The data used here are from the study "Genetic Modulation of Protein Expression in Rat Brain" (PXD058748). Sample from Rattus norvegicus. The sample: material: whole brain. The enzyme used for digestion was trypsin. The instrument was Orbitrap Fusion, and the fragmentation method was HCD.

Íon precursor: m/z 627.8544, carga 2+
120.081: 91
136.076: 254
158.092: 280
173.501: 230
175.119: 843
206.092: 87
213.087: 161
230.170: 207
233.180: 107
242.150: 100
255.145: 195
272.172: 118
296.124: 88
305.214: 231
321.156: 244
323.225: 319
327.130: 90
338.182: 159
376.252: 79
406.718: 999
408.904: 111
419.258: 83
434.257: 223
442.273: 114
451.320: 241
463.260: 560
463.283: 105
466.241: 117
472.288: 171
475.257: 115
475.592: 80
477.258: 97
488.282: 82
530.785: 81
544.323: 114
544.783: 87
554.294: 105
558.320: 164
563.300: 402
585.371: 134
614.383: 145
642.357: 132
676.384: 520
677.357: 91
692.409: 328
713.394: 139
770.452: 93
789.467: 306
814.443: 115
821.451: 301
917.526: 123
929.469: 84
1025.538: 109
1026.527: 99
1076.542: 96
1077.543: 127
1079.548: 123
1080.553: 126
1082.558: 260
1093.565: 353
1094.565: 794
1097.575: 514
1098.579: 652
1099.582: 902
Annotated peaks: {"y1": 175.119, "y2": 338.182, "y3": 466.241, "y5": 692.409, "y6": 821.451, "b1": 434.257, "b2": 563.300, "b3": 676.384, "b4": 789.467, "b5": 917.526, "y1-NH3": 158.092, "y2-NH3": 321.156, "Y immonium": 136.076, "intact tag": 305.214}
Leading candidate: [+304.2071]-EELLQYR
P(correct): 0.99
Other candidates: none
Modifications: a TMTpro tag on the N-terminus
Matched intensity: 30%
Bonds covered: 6 of 6
Neutral mass: 1253.694 Da
Stretches of unproven order: none